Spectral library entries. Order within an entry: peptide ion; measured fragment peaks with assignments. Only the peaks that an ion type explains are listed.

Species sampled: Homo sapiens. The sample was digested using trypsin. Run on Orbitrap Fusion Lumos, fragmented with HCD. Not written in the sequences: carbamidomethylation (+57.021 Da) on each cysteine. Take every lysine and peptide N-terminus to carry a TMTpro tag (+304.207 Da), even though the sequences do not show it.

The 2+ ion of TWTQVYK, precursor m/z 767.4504
288.134 35 WT internal
305.214 259 intact tag
329.181 34 TQV internal
378.267 88 a1
406.262 625 b1
416.192 37 WTQ internal
451.320 658 y1
515.263 40 WTQV internal
564.346 167 a2
574.331 62 b2-18
592.341 263 b2
614.383 999 y2
665.394 68 a3
675.379 83 b3-18
693.389 409 b3
713.451 499 y3
758.443 145 prec-18^2+
793.452 125 a4
803.437 140 b4-18
821.447 777 b4
824.484 102 y4-17
841.510 288 y4
892.520 138 a5
902.510 44 b5-18
920.515 876 b5
942.558 407 y5
1055.583 82 a6
1083.578 413 b6
1128.636 364 y6
Estimated probability: 0.99